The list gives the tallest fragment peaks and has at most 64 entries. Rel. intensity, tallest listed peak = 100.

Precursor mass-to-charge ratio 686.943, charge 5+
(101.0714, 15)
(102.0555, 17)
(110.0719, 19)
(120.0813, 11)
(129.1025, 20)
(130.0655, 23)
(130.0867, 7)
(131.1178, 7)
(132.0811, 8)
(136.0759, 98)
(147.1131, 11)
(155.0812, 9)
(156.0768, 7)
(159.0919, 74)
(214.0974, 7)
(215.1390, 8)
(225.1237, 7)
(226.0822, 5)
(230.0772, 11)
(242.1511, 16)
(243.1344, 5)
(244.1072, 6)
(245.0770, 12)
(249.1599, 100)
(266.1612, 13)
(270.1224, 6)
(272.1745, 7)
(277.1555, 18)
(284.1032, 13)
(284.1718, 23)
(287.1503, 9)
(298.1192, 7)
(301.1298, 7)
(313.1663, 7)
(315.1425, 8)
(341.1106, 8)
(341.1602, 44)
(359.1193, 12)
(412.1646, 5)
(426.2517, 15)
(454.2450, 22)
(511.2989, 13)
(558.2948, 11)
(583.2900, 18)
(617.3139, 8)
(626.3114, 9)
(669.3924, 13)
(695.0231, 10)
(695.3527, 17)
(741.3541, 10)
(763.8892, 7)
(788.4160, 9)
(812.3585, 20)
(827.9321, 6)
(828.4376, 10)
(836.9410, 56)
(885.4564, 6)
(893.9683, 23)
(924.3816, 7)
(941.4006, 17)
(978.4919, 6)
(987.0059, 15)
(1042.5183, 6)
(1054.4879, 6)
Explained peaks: {"a2": 249.1599, "immonium Y": 136.0759, "immonium W": 159.0919, "y14 2+": 836.9410, "int PGW": 341.1602, "y15 2+": 893.9683, "y2": 284.1718, "int IPGW": 454.2450, "y1-H2O": 129.1025, "immonium H": 110.0719, "b2": 277.1555, "int PGWIE": 583.2900, "immonium E": 102.0555, "int IQ": 242.1511, "immonium Q": 101.0714, "y16 2+": 987.0059, "y2-H2O": 266.1612, "y4": 511.2989, "int DE": 245.0770, "int END": 359.1193, "int ND": 230.0772, "y1": 147.1131, "y14 3+": 558.2948, "y14-NH3 2+": 828.4376, "y6": 741.3541, "y13 2+": 788.4160, "int PG": 155.0812, "b5": 617.3139, "int IE-CO": 215.1390, "int END-H2O": 341.1106, "int WN": 301.1298, "int IE-H2O": 225.1237, "y1-NH3": 130.0867, "y17-NH3 2+": 1042.5183, "y14-H2O 2+": 827.9321, "int GW": 244.1072, "y16-NH3 2+": 978.4919, "y15-NH3 2+": 885.4564, "int IE": 243.1344}
Best hit: YIPGWIENDEIQWNPPRPEINKDDVQHK (0.90)
Modified residues: none
Formula: C155H228N42O47
Monoisotopic mass: 3429.6742 Da
Matched intensity: 76%
Backbone bonds with an ion: 10 of 27
Protein: Calcium-activated chloride channel regulator 1 (CLCA1, A8K7I4)
Protein's organism: Homo sapiens
Neutral mass: 3429.679 Da

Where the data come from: Material from Homo sapiens was analysed. MS/MS fragmentation: HCD.